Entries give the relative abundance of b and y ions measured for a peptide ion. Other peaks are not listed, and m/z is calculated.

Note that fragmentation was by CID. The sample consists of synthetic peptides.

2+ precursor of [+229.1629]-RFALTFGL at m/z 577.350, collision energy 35
189.123=5 y2
336.192=7 y3
359.234=8 b4++
386.271=7 b1
409.758=25 b5++
437.239=2 y4
483.292=52 b6++
511.803=100 b7++
533.340=5 b2
550.324=2 y5
604.377=7 b3
717.461=15 b4
818.509=18 b5
965.577=10 b6
1022.598=8 b7

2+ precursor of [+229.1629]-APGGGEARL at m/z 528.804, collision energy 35
273.156=21 y5++
301.207=49 b1
359.240=82 y3
378.704=3 y8++
398.260=5 b2
455.282=3 b3
463.256=33 b8++
512.303=5 b4
569.324=5 b5
659.347=3 y7
698.367=100 b6
756.400=95 y8
769.404=10 b7

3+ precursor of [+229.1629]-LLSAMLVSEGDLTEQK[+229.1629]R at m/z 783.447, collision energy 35
330.721=15 y3++
343.254=26 b1
395.243=4 y4++
445.766=6 y5++
456.338=21 b2
502.309=100 y6++
532.377=4 y2
543.370=18 b3
559.822=9 y7++
588.333=58 y8++
614.407=28 b4
652.854=9 y9++
660.435=10 y3
696.370=15 y10++
745.448=68 b5
789.478=6 y4
802.446=15 y12++
858.532=50 b6
867.966=15 y13++
890.526=14 y5
903.485=24 y14++
947.001=60 y15++
957.600=35 b7
1003.610=95 y6
1044.632=9 b8
1087.611=32 b16++
1118.637=5 y7
1173.675=6 b9
1175.658=15 y8
1230.697=1 b10
1304.701=4 y9
1345.724=26 b11
1391.733=17 y10
1458.807=3 b12
1490.801=5 y11
1603.885=1 y12
1688.898=3 b14

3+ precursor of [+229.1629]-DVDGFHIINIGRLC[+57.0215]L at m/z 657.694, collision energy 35
292.133=2 y2
345.197=2 b1
405.217=1 y3
450.724=100 b6++
507.266=49 b7++
559.292=27 b3
561.318=6 y4
563.808=21 b8++
604.850=20 y10++
616.314=3 b4
618.339=22 y5
620.830=24 b9++
677.372=17 b10++
678.384=2 y11++
705.883=3 b11++
706.895=19 y12++
731.423=10 y6
763.382=36 b5
764.409=14 y13++
783.933=8 b12++
813.943=1 y14++
840.475=13 b13++
845.466=39 y7
900.441=7 b6
920.490=2 b14++
958.550=46 y8
1071.634=14 y9

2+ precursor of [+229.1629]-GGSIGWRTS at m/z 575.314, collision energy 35
207.098=3 y2
287.192=4 b1
344.213=4 b2
363.199=2 y3
403.711=3 y7++
431.245=15 b3
432.222=3 y8++
472.269=100 b7++
522.793=50 b8++
544.329=93 b4
549.278=7 y4
601.351=37 b5
606.299=10 y5
719.383=9 y6
787.430=29 b6
806.416=4 y7
863.437=7 y8

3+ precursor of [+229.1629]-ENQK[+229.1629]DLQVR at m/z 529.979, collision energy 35
175.119=10 y1
274.187=2 y2
359.213=6 b1
402.246=2 y3
473.256=5 b2
479.790=13 b4++
494.311=5 y6++
515.330=69 y4
537.303=100 b5++
558.340=4 y7++
593.845=15 b6++
601.314=3 b3
615.362=9 y8++
630.357=4 y5
657.875=64 b7++
707.409=26 b8++

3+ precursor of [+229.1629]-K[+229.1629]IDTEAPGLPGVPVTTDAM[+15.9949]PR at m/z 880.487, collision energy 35
408.273=20 b3++
458.797=1 b4++
490.244=6 y4
502.247=8 y9++
523.318=14 b5++
551.782=2 y10++
558.837=33 b6++
605.271=2 y5
607.363=4 b7++
628.819=35 y12++
635.874=40 b8++
685.361=4 y13++
692.416=100 b9++
706.319=3 y6
740.942=3 b10++
762.398=19 y15++
769.453=23 b11++
797.917=1 y16++
807.367=8 y7
815.539=4 b3
818.987=48 b12++
862.438=5 y17++
867.514=2 b13++
906.435=1 y8
916.587=1 b4
970.475=1 y19++
1003.488=69 y9
1045.629=2 b5
1075.609=8 b17++
1102.556=3 y10
1116.667=26 b6
1159.578=4 y11
1184.645=2 b19++
1256.630=53 y12
1270.741=1 b8
1369.714=1 y13
1383.825=25 b9
1523.789=6 y15
1636.967=4 b12
1824.916=3 y18

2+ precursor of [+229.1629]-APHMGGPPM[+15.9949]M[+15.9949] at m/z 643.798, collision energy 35
301.207=17 b1
313.089=3 y2
390.705=10 b6++
398.260=1 b2
410.141=14 y3
439.231=15 b7++
445.172=1 y8++
487.758=7 b8++
493.698=1 y9++
507.194=64 y4
535.319=44 b3
561.275=100 b9++
564.216=19 y5
621.237=26 y6
666.359=30 b4
723.381=29 b5
752.278=23 y7
780.402=94 b6
877.455=17 b7
889.336=1 y8
974.508=2 b8
986.389=16 y9
1121.543=3 b9